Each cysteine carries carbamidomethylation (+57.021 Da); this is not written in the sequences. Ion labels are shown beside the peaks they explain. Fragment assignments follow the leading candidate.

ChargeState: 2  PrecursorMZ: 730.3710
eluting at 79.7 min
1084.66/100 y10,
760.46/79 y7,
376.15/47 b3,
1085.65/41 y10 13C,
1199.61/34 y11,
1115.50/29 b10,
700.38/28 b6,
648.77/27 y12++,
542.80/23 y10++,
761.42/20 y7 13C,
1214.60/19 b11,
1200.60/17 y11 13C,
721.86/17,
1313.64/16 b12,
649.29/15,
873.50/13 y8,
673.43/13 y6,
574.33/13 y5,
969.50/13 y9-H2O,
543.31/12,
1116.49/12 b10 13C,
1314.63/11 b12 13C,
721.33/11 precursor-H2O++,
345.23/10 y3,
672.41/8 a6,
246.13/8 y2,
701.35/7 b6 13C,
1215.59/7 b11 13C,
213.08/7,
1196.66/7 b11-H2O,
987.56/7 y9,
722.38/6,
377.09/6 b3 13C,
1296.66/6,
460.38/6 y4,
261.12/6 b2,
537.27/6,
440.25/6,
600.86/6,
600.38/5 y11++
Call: YPDPNISVNDVVK
Estimated probability: 99%
Modifications: none | Share of listed intensity explained: 89% | Measured neutral mass: 1458.727 Da

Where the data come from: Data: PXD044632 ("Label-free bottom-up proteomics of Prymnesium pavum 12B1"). The material is from Prymnesium parvum. Experimental condition: strain: 12B1; material: lyophilized cell pellet; extract: tryptic peptides (urea/SDS lysate). The protease here was trypsin. The mass spectrometer used was Orbitrap Fusion, with CID as the fragmentation method. Low-resolution MS/MS; allow 0.5 m/z on fragment masses.